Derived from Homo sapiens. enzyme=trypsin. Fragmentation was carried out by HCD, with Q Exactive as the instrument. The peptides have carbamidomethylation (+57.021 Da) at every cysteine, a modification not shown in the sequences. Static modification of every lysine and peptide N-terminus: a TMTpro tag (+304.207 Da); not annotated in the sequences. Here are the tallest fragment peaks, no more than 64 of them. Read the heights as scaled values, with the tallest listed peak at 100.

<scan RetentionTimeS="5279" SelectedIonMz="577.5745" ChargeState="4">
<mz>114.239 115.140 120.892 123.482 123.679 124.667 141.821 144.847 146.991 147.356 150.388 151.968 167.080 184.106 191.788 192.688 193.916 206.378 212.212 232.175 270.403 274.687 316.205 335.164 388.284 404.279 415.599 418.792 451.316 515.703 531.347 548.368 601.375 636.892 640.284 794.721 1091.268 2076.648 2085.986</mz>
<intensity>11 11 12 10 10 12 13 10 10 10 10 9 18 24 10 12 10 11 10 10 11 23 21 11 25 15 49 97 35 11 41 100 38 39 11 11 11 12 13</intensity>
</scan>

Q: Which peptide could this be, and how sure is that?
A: VKPQAS[+79.9663]ALEM[+15.9949]PK (almost certain, 99%)

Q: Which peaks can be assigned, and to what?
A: y(1) at 451.316, y(2) at 548.368, y(2)++ at 274.687, b(1) at 404.279, b(2)++ at 418.792, b(4)++ at 531.347, b(6)-H3PO4++ at 601.375, b(7)-H3PO4++ at 636.892

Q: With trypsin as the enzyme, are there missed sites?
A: None were missed.

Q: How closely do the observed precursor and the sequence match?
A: The calculated value is m/z 577.5795, and the resulting error is -8.7 ppm.